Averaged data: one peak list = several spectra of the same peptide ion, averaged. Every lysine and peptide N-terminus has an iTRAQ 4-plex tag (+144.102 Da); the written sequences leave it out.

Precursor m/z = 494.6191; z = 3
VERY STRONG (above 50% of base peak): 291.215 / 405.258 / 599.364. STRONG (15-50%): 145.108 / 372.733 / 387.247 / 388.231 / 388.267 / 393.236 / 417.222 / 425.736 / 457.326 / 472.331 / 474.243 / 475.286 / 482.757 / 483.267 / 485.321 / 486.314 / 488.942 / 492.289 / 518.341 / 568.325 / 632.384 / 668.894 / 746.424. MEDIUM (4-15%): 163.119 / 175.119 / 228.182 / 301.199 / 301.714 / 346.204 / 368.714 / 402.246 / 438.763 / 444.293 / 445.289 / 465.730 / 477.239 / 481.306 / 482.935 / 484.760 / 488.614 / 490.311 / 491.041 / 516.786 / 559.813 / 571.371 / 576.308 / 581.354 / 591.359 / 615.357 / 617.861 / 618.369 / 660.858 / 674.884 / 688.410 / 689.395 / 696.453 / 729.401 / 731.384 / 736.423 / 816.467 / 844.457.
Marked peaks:
y1 +K 291.215
y2 +N 405.258
y3 +I 518.341
y4 +N 632.384
y5 +N 746.424
b3 +LNI 485.321
b4 +N 599.364
b5 +H 736.423
b5(2+) 368.714
b6(2+) +N 425.736
b7(2+) +N 482.757
y2-H2O 387.247
y2-NH3 388.231
y4-NH3 615.357
y5-NH3 729.401
b4-H2O 581.354
b6-NH3(2+) 417.222
b7-NH3(2+) 474.243
a3 457.326
a4 571.371
precursor-H2O(3+) 488.614
precursor-NH3(3+) 488.942
tag ion 145.108
b7(2+)+i 483.267
Peptide matches: {"LNINHNNINK": "99%"}
PTMs: only the fixed ones
Monoisotopic mass: 1480.8354 Da
Bond coverage: 7 of 9

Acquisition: This sample is of Plasmodium falciparum origin. Tandem mass spectra were obtained by HCD.